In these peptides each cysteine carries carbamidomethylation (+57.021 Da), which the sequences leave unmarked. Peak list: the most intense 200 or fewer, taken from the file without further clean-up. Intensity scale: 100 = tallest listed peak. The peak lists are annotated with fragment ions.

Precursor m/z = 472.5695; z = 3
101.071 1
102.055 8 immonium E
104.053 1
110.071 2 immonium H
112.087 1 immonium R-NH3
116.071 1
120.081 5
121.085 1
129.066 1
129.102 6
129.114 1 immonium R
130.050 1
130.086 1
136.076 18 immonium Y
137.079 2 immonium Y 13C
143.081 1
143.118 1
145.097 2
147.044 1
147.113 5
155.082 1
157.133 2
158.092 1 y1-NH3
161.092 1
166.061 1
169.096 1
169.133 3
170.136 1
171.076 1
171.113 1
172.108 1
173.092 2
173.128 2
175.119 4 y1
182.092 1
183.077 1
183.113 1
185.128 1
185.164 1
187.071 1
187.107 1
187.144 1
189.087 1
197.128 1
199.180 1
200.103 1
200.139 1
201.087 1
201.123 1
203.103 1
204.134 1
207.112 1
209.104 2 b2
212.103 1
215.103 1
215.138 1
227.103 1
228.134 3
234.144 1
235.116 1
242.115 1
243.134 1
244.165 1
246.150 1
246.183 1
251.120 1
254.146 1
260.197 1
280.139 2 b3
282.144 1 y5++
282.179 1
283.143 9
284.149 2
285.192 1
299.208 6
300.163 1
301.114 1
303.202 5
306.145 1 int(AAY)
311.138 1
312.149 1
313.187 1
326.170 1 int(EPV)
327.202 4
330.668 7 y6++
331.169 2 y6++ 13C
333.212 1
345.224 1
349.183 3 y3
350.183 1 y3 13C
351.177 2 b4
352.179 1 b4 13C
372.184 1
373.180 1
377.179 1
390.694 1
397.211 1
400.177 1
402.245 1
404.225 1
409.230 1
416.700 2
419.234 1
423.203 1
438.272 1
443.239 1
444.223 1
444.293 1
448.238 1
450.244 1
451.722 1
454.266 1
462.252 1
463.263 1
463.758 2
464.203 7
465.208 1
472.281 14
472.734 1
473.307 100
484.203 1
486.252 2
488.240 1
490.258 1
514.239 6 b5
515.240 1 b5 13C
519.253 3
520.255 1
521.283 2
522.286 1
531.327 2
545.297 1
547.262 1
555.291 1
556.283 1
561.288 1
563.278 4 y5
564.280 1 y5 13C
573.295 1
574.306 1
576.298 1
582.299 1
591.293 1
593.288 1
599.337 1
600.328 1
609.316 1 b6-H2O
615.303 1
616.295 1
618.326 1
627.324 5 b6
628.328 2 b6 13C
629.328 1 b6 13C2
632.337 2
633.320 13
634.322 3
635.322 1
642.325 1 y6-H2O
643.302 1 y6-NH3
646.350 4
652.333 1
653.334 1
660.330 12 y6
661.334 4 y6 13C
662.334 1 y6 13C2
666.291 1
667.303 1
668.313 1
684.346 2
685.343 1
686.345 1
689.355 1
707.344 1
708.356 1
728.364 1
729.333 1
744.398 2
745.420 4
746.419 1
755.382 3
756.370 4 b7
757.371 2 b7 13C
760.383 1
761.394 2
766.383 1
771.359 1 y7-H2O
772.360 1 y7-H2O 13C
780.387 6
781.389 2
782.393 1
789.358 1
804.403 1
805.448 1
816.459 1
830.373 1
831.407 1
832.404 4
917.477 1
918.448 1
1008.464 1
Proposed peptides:
1) AHAAYLEPVDSSR [0.99]
Mods: none
Monoisotopic mass: 1414.6841 Da
Precursor mass error: +1.8 ppm
Bond coverage: 9 of 12
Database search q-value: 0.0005
Measured neutral mass: 1414.687 Da
Probably mixed in: YFGQDVSK, charge 2, m/z 472.23; its peaks: 147.113 is y1 | 234.144 is y2 | 311.138 is b2 | 333.212 is y3 | 448.238 is y4 | 576.298 is y5 | 633.320 is y6 | 780.387 is y7

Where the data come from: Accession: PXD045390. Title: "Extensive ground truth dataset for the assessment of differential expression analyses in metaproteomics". Enzymatic digestion was performed using trypsin. Measured on Orbitrap Exploris 480 (HCD).